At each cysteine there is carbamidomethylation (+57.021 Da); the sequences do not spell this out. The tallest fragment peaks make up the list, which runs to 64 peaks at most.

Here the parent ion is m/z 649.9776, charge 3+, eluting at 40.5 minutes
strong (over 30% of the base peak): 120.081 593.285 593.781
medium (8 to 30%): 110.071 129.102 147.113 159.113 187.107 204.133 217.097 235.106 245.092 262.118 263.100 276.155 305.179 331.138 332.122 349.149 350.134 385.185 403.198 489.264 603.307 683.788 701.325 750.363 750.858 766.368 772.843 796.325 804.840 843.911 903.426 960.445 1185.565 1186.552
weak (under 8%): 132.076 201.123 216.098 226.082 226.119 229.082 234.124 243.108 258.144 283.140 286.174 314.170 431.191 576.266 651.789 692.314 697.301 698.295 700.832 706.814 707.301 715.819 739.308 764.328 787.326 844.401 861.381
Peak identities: 120.081 [F immonium] | 593.781 [y11^2+ isotope] | 593.285 [y11^2+] | 262.118 [b2] | 1186.552 [y11 isotope] | 701.325 [y13^2+] | 489.264 [y5] | 750.858 [y14^2+] | 960.445 [y9] | 1185.565 [y11] | 332.122 [b3-NH3] | 129.102 [y1-H2O] | 187.107 [y2-NH3] | 245.092 [b2-NH3] | 331.138 [b3-H2O] | 204.133 [y2] | 147.113 [y1] | 305.179 [y3] | 349.149 [b3] | 110.071 [H immonium] | 766.368 [y7] | 603.307 [y6] | 903.426 [y8] | 843.911 [y16^2+] | 431.191 [b4-NH3] | 234.124 [a2] | 697.301 [internal-PQGHYN] | 226.119 [internal-PQ] | 844.401 [y16^2+ isotope] | 201.123 [internal-VT] | 283.140 [internal-PQG] | 286.174 [internal-SVV] | 698.295 [internal-PQGHYN isotope] | 692.314 [y13-H2O^2+]
Proposed peptide: FNSVVTN[Deamidated]PQGHYNPSTGK
Match confidence: more likely than not
Other possibilities: FNSVVTNPQ[Deamidated]GHYNPSTGK [less likely]
The doubt is over which residue is modified.
Measured neutral mass: 1946.911 Da

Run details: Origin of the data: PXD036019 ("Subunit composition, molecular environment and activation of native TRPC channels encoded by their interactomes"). The study covers Mus musculus and Rattus norvegicus. Sample details: material: brain plasma membrane-enriched fraction; genotype: TRPC1 knockout; treatment: affinity purification with anti-TRPC1 antibodies (1A+1B); extract: solubilised in ComplexioLyte CL-91. Digestion enzyme: trypsin.